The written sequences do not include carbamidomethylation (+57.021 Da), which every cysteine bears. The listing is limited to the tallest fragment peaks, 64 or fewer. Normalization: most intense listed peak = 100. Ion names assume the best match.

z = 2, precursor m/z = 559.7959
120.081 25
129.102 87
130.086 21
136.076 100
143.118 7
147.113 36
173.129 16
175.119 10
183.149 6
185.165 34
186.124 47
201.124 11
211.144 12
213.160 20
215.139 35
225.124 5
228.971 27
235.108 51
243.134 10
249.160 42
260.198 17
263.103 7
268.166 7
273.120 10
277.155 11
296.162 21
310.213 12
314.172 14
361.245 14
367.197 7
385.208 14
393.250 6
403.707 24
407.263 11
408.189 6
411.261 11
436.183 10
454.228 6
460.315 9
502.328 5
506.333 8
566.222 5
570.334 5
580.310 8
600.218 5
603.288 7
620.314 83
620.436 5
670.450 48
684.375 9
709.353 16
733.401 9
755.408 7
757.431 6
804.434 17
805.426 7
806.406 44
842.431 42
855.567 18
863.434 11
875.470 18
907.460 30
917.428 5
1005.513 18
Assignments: 147.113 [y1 +K] | 260.198 [y2 +L] | 407.263 [y3 +F] | 570.334 [y4 +Y] | 684.375 [y5 +N] | 755.408 [y6 +A] | 842.431 [y7 +S] | 1005.513 [y8 +Y] | 277.155 [b2 +IY] | 129.102 [y1-H2O] | 130.086 [y1-NH3] | 249.160 [a2] | 273.120 [internal SAN] | 436.183 [internal YSAN] | 120.081 [immonium F] | 136.076 [immonium Y]
Best match: IYSANYFLK
ID confidence: 0.99
Mods: none; Calculated mass: 1117.5808 Da; Share of listed intensity explained: 36%; Backbone bonds with an ion: 8 of 8; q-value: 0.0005; Precursor neutral mass: 1117.577 Da; Residues whose order the peaks leave open: none
Another precursor seems to contribute: LVTPEEYLR, charge 2, m/z 560.31; its peaks: 175.119 [y1] | 213.160 [b2] | 411.261 [b4] | 580.310 [y4] | 709.353 [y5] | 806.406 [y6] | 907.460 [y7]

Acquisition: Experimental condition: organism: Metallosphaera javensis; material: whole cells; treatment: none (host monoculture). Digestion protease: trypsin. Fragmentation: HCD; instrument: Orbitrap Exploris 480.